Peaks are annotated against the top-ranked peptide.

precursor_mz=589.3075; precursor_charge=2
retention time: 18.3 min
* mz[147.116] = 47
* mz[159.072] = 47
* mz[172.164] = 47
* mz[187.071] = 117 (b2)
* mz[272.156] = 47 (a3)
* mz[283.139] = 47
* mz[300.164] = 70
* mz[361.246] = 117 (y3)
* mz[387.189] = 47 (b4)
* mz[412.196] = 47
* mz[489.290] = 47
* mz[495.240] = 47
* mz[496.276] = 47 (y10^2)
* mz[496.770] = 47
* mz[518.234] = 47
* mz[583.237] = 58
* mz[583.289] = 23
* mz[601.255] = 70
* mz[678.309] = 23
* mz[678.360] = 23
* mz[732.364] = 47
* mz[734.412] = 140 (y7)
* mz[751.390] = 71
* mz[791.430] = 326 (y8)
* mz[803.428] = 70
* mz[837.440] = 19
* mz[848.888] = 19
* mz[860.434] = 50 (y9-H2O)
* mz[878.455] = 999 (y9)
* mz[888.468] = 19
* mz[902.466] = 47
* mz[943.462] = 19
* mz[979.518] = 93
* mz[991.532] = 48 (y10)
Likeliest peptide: DAISGGSTQTIK [probable]
Molecular formula: C48H84N14O20
Theoretical neutral mass: 1176.5986 Da
Precursor error: +1.5 ppm
Intensity explained: 64%
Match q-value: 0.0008
Protein's organism: Cicer arietinum
Order not fixed by the main ion series: D1-A2, G6-Q9, T10-K12

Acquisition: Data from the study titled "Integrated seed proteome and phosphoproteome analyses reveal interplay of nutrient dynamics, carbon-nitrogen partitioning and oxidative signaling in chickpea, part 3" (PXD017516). This one is from Cicer arietinum. Phenol extraction with methanolic ammonium acetate precipitation, TFE-based in-solution trypsin digestion, TiO2 phosphopeptide enrichment; LC-MS/MS on TripleTOF 6600. Enzyme: trypsin. Instrument | TripleTOF 6600.